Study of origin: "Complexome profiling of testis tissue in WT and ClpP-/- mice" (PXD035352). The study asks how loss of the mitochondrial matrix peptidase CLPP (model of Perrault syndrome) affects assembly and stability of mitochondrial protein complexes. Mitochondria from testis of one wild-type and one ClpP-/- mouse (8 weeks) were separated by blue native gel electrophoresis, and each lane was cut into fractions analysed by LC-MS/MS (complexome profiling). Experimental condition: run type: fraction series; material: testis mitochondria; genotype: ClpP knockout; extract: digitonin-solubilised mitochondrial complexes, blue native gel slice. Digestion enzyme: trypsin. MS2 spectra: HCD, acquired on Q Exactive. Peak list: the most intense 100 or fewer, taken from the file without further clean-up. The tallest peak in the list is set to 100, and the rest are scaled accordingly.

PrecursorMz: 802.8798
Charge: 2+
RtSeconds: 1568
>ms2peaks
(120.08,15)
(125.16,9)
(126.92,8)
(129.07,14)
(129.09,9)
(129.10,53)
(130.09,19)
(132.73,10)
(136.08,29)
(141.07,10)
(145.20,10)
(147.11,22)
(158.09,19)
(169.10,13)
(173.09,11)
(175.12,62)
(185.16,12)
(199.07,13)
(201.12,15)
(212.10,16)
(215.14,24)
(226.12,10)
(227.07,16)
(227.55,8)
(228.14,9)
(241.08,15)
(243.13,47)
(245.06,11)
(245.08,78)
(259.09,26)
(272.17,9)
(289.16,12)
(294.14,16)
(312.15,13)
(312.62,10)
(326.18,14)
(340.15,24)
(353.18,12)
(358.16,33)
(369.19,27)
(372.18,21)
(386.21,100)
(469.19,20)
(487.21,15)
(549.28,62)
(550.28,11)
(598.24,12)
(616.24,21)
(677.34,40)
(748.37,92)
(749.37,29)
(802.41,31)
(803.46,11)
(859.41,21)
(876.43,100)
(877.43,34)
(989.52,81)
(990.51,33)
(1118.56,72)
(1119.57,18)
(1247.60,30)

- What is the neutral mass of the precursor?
  The expression (m/z − 1.00728) × 2 evaluates to 1603.745 Da.

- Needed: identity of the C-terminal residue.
  Arginine (R)

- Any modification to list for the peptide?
  Negative.

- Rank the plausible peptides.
  EDLEELQAQYPNR
P(correct): 0.99
Also possible: none in contention

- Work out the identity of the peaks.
  386.21 [y3]; 876.43 [y7]; 748.37 [y6]; 989.52 [y8]; 245.08 [b2]; 1118.56 [y9]; 175.12 [y1]; 549.28 [y4]; 243.13 [internal LE]; 677.34 [y5]; 877.43 [y7 iso1]; 990.51 [y8 iso1]; 358.16 [b3]; 1247.60 [y10]; 749.37 [y6 iso1]; 136.08 [immonium Y]; 369.19 [y3-NH3]; 259.09 [internal EE]; 340.15 [b3-H2O]; 215.14 [internal LE-CO]; 372.18 [internal LEE]; 859.41 [y7-NH3]; 616.24 [b5]; 469.19 [b4-H2O]; 158.09 [y1-NH3]; 1119.57 [y9 iso1]; 212.10 [internal PN]; 227.07 [b2-H2O]; 487.21 [b4]; 241.08 [internal EE-H2O]; 598.24 [b5-H2O]; 289.16 [y2]; 550.28 [y4 iso1]

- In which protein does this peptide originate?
  NADH-cytochrome b5 reductase 1 (Cyb5r1, Q9DB73), residues 224 to 236.

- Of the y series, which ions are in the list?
  y1, y2, y3, y4, y5, y6, y7, y8, y9 and y10.

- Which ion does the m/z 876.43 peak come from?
  m/z 876.43 is identified as y7, representing the last 7 residues (QAQYPNR), charge 1+.